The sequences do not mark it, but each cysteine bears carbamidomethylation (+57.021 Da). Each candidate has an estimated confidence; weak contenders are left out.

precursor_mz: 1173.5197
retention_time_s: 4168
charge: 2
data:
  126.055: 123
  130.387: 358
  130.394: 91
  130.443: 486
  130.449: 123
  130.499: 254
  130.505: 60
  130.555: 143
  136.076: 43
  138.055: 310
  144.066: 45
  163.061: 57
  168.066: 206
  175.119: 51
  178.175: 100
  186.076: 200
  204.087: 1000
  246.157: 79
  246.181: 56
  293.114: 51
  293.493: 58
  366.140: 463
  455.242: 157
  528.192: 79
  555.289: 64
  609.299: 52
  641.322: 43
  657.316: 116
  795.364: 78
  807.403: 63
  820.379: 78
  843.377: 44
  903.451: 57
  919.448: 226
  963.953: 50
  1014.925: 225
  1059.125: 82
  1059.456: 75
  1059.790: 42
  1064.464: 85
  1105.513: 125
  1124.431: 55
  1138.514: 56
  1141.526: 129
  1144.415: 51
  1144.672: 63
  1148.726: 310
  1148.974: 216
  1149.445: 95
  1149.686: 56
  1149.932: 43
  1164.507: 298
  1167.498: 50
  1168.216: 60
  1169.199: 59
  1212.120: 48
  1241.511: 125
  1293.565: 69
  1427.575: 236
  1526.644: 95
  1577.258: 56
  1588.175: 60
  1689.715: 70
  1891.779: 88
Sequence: AFVHW[+15.9949]YVGEGMEEGEFSEAR 0.99
Formula: C105H144N26O34S
Intensity explained: 27%
Order not fixed by the main ion series: A1-F2, G8-E9, G10-M11, G14-E15, F16-E18
Fragment matches: y1 at 175.119 | y2 at 246.157 | y5 at 609.299 | y7 at 795.364 | y11 at 1241.511 | y13 at 1427.575 | y14 at 1526.644 | y15 at 1689.715 | y16 at 1891.779 | y17++ at 1014.925 | y18++ at 1064.464 | b4 at 455.242 | b5 at 657.316 | b6 at 820.379 | b7 at 919.448 | b9 at 1105.513 | b11 at 1293.565 | p-H2O++ at 1164.507 | imm. Y at 136.076

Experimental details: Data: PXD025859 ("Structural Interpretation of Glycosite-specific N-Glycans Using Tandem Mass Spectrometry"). The digestion used trypsin. The measurements used Orbitrap Fusion Lumos as the mass spectrometer and HCD for fragmentation.